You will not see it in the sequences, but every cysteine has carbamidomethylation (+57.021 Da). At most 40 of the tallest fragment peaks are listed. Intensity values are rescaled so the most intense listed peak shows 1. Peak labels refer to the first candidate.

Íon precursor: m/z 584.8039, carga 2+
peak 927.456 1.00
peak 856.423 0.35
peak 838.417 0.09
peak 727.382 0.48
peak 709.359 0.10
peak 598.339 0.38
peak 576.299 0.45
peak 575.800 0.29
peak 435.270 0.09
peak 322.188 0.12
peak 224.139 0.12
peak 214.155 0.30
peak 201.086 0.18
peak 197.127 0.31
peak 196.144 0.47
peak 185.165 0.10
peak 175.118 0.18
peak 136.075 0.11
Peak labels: 175.118 = y1 +R, 322.188 = y2 +F, 435.270 = y3 +L, 598.339 = y4 +Y, 727.382 = y5 +E, 856.423 = y6 +E, 927.456 = y7 +A, 709.359 = y5-H2O, 838.417 = y6-H2O, 224.139 = b2-H2O, 214.155 = a2, 575.800 = precursor-H2O(2+), 576.299 = precursor-NH3(2+), 201.086 = internal AE, 136.075 = imm(Y)
Candidate: QLAEEYLFR
Estimated confidence: 99%
Lower-ranked matches: none in contention
PTMs: none
Elemental formula: C54H81N13O16
Intensity explained: 83%
Order not shown by the fragments: Q1-L2

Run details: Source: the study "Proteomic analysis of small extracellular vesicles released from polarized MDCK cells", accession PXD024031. The sample analysed here came from Canis lupus familiaris. Serum-free media cleared by stepwise centrifugation and 0.22 µm filtration; sEVs pelleted by ultracentrifugation (P100); TCA precipitation; DTT/iodoacetic acid; trypsin; SCX and C18 tip cleanup; EASY-nLC 1200 with Q Exactive Plus, data-dependent MS/MS. The sample: strain: MDCK; material: small extracellular vesicles (100,000 g pellet) from conditioned medium; medium: culture medium without fetal bovine serum. Proteins were cut into peptides with trypsin.